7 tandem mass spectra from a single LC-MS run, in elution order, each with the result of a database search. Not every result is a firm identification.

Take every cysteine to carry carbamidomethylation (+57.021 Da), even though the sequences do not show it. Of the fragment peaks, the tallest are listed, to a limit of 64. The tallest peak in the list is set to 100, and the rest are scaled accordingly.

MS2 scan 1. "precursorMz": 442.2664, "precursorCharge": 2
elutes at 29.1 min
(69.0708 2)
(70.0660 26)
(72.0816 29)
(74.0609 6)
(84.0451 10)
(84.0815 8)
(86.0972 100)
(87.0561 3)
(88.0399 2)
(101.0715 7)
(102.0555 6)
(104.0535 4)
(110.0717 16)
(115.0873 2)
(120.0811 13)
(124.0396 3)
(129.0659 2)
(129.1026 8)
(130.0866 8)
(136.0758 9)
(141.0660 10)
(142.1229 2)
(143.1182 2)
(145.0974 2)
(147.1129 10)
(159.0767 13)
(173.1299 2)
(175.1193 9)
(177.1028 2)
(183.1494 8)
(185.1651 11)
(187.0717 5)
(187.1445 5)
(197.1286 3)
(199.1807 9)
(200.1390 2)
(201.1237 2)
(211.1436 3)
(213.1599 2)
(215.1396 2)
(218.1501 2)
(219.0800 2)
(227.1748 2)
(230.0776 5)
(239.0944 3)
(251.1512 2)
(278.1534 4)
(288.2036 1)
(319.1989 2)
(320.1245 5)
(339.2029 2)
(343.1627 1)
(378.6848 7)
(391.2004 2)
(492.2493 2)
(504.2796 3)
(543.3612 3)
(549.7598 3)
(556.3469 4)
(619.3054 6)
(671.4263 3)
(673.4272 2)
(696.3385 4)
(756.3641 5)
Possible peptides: unknown

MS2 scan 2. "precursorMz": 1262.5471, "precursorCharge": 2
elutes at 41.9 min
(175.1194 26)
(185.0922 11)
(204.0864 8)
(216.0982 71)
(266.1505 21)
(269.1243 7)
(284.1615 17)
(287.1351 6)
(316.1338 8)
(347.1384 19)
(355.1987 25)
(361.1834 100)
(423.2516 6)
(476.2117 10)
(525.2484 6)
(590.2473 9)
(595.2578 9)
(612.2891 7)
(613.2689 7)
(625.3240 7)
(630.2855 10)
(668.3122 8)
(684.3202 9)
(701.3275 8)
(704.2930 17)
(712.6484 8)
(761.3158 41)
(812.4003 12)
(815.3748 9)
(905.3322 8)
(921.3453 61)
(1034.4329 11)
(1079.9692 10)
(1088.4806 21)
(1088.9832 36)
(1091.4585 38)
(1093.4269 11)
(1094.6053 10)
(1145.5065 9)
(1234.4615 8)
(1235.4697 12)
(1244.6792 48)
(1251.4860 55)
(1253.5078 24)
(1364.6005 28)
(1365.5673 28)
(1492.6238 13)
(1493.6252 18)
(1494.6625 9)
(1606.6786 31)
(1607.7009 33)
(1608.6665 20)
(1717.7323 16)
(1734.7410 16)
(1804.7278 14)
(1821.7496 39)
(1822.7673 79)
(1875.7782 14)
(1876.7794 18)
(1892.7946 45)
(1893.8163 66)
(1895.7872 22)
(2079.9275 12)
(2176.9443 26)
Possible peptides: not identified
A peptide near this m/z would explain some peaks: TNMPSVASQNQLCGLCGNNDGER (2+), giving 175.12 is y1, 216.10 is b2, 347.14 is b3, 361.18 is y3, 476.21 is y4, 701.33 is b7, 704.29 is y6, 761.32 is y7, 921.35 is y8, 1034.43 is y9, 1091.46 is y10, 1251.49 is y11, 1492.62 is y13, 1606.68 is y14, 1821.75 is y16, 1892.79 is y17

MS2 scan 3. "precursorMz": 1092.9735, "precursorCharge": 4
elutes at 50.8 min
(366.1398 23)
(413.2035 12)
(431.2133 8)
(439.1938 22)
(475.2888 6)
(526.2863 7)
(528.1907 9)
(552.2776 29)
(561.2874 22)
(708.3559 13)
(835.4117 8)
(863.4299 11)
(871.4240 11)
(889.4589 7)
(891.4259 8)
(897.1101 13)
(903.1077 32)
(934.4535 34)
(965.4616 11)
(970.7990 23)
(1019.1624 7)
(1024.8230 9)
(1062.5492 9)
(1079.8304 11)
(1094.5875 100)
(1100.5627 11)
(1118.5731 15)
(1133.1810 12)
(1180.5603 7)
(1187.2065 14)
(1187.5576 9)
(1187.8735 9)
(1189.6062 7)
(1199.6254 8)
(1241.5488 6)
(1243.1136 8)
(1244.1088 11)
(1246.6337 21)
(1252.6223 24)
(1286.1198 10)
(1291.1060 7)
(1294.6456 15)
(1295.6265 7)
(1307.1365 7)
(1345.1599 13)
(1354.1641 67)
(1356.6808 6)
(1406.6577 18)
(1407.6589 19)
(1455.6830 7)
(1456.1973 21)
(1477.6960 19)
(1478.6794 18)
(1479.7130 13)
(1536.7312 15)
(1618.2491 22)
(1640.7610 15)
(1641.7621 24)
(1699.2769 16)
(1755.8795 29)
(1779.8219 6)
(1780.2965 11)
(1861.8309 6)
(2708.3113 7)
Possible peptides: no reliable match

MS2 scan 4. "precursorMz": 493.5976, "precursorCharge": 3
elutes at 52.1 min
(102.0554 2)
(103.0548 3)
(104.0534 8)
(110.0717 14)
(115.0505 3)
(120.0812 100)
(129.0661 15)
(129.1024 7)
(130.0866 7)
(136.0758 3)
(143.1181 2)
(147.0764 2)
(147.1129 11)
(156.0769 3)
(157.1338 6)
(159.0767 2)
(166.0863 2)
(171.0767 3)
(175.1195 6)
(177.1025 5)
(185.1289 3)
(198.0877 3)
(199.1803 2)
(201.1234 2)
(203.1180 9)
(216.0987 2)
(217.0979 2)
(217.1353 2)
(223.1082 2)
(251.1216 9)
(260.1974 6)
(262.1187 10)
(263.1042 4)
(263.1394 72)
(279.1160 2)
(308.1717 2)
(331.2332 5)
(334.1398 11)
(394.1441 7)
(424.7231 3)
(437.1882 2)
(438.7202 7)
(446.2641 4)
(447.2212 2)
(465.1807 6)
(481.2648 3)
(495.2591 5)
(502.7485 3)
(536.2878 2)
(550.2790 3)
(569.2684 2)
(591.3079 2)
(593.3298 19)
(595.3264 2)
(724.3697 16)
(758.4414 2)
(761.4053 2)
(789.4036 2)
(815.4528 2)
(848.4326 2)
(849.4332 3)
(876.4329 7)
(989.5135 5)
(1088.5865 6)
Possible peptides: unassigned

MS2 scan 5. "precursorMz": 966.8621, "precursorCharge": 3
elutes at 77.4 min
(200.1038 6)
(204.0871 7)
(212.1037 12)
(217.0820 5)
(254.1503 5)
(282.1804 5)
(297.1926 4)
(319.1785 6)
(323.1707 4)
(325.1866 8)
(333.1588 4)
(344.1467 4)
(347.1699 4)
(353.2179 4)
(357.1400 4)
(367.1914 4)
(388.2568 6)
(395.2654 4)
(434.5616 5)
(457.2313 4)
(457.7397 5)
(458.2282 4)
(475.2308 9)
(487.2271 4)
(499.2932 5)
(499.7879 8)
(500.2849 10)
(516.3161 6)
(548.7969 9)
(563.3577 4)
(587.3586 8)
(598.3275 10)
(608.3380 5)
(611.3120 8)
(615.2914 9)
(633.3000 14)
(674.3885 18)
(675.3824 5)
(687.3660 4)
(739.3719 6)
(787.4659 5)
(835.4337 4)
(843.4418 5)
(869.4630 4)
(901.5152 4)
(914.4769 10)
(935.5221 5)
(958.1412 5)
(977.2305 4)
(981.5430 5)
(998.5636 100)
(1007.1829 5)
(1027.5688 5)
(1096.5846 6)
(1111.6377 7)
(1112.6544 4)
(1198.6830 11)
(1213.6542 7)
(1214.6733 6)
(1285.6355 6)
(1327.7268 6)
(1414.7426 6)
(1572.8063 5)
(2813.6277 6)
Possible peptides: unassigned

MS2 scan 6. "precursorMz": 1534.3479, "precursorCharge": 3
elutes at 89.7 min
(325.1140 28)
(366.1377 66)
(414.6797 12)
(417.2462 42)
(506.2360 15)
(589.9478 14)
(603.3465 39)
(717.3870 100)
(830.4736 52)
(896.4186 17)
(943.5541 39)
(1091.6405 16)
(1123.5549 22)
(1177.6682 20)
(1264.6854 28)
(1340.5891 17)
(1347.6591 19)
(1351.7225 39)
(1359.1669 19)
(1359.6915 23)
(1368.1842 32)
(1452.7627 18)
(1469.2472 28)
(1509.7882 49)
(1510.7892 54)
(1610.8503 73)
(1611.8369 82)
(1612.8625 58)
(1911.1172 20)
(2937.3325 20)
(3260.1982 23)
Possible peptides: no confident match

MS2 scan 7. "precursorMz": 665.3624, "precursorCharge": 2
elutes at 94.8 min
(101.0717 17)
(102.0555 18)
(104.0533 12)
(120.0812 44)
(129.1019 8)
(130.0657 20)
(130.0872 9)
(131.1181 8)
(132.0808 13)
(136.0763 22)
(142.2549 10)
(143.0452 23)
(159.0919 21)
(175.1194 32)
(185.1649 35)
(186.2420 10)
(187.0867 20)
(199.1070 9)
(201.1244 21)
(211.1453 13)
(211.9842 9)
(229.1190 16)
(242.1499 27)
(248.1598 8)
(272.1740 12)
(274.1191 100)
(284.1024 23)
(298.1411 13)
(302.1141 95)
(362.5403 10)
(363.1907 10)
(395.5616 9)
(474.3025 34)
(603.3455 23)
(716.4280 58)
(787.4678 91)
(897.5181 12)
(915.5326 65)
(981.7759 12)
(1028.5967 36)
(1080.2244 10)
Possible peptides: unidentified

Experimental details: For digestion, trypsin was used. The fragmentation method was HCD.